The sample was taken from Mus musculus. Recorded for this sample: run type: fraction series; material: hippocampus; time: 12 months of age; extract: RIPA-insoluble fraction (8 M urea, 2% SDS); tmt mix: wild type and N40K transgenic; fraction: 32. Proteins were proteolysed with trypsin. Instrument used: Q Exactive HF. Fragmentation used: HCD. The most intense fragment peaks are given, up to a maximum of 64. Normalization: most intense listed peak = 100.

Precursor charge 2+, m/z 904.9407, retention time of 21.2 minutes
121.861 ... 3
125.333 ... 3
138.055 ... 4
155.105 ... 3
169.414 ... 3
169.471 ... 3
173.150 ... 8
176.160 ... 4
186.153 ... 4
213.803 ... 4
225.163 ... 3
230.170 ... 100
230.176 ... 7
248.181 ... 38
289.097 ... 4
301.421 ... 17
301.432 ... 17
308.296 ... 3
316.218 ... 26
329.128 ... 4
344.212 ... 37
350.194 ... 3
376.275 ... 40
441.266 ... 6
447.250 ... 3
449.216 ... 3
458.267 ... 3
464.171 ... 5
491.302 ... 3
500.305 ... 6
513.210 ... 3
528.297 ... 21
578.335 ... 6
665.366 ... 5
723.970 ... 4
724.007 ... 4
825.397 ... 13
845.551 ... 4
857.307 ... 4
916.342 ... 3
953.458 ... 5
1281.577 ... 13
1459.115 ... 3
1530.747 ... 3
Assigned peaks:
  376.275 y1 +K(tmt)
  491.302 y2 +D
  578.335 y3 +S
  665.366 y4 +S
  825.397 y5 +C(cam)
  953.458 y6 +Q
  1281.577 y9 +PAC(cam)
  344.212 b1 +(tmt)-N
  441.266 b2 +P
  528.297 b3 +S
  316.218 a1
  500.305 a3
  329.128 internal-PAC(cam)
  513.210 internal-PSPAC(cam)
  230.170 intact tag
Ranked matches: {"(tmt)-NPSPAC(cam)QC(cam)SSDK(tmt)": 0.99}
Chemical formula: C67[13C]8H123N19[15N]2O26S2 | Share of listed intensity explained: 63% | Bonds covered: 9 of 11 | From protein: Phospholipid-transporting ATPase ABCA1 (Abca1, P41233) | Location: 1458-1469 | Protein's organism: Mus musculus | Stretches of unproven order: P4-C6